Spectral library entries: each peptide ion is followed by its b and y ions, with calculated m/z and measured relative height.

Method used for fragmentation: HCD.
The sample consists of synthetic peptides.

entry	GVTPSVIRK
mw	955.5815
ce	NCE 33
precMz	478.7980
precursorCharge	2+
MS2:
147.113;3.0 "y1"
157.097;34.0 "b2"
258.145;14.0 "b3"
301.703;3.0 "y5++"
303.214;3.0 "y2"
350.229;83.0 "y6++"
400.753;25.0 "y7++"
405.745;3.0 "b8++"
416.298;9.0 "y3"
515.366;12.0 "y4"
602.398;42.0 "y5"
699.451;100.0 "y6"
800.499;17.0 "y7"

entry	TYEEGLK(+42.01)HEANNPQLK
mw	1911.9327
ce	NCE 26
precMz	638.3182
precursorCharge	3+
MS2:
147.113;3.0 "y1"
260.197;2.0 "y2"
265.118;20.0 "b2"
388.255;1.0 "y3"
394.161;4.0 "b3"
485.308;5.0 "y4"
523.203;2.0 "b4"
525.770;4.0 "y9++"
599.351;1.0 "y5"
610.823;7.0 "y10++"
667.365;3.0 "y11++"
695.875;22.0 "y12++"
713.394;2.0 "y6"
760.397;29.0 "y13++"
784.431;4.0 "y7"
824.918;100.0 "y14++"
906.450;13.0 "y15++"
913.474;4.0 "y8"
1050.533;5.0 "y9"

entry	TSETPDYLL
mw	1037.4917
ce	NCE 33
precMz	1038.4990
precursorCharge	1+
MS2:
189.087;25.0 "b2"
245.186;8.0 "y2"
318.130;32.0 "b3"
419.177;33.0 "b4"
620.329;100.0 "y5"
721.377;12.0 "y6"
794.320;26.0 "b7"
907.404;16.0 "b8"

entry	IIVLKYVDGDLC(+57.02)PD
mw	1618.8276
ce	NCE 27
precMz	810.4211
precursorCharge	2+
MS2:
227.175;10.0 "b2"
231.098;100.0 "y2"
326.244;8.0 "b3"
391.128;17.0 "y3"
439.328;3.0 "b4"
558.819;2.0 "b10++"
567.423;1.0 "b5"
730.486;3.0 "b6"
829.555;5.0 "b7"
944.582;5.0 "b8"
1116.630;6.0 "b10"
1181.514;1.0 "y10"
1229.714;7.0 "b11"
1294.598;2.0 "y11"
1389.745;15.0 "b12"
1393.667;2.0 "y12"

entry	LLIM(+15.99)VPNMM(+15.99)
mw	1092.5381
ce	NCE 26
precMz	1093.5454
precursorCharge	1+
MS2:
297.094;4.0 "y2"
340.259;1.0 "b3"
487.295;11.0 "b4"
508.189;100.0 "y4"
586.363;18.0 "b5"
607.258;13.0 "y5"
683.416;1.0 "b6"
754.293;6.0 "y6"
797.459;2.0 "b7"
867.377;4.0 "y7"
928.499;8.0 "b8"